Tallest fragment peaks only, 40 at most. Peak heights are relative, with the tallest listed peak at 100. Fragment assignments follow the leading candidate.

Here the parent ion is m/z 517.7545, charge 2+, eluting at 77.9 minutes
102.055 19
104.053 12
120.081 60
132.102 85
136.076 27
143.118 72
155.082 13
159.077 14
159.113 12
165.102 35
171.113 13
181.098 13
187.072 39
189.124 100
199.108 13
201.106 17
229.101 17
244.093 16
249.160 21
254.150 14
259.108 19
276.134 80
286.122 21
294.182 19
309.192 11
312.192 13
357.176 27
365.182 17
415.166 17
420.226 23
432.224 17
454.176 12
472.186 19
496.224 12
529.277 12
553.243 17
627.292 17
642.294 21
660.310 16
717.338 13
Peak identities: 102.055: Imm-E, 104.053: Imm-M, 120.081: Imm-F, 132.102: y1, 155.082: GP internal, 159.077: GE-CO internal, 171.113: y2-H2O, 187.072: GE internal, 189.124: y2, 201.106: PM-CO internal, 229.101: PM internal, 244.093: GEG internal, 254.150: VGP internal, 259.108: b2-NH3, 276.134: b2, 286.122: GPM internal, 357.176: y4-H2O, 415.166: PMGE internal, 432.224: b4, 472.186: PMGEG internal, 529.277: b5, 717.338: b7
Putative peptide: FQVGPMGEGL
Reliability: high
Molecular formula: C46H71N11O14S; Calculated mass: 1033.4903 Da; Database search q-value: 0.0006; From protein: Integrin alpha-3 (ITGA3, P26006); Protein positions: 799-808; Species: Homo sapiens

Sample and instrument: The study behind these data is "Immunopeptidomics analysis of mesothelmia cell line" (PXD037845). In terms of species, the sample is from Homo sapiens. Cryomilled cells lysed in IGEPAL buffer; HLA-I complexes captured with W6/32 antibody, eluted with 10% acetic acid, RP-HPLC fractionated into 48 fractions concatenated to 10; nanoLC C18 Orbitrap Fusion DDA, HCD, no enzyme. No digest: the peptides were measured without adding a protease. Instrument used: Orbitrap Fusion.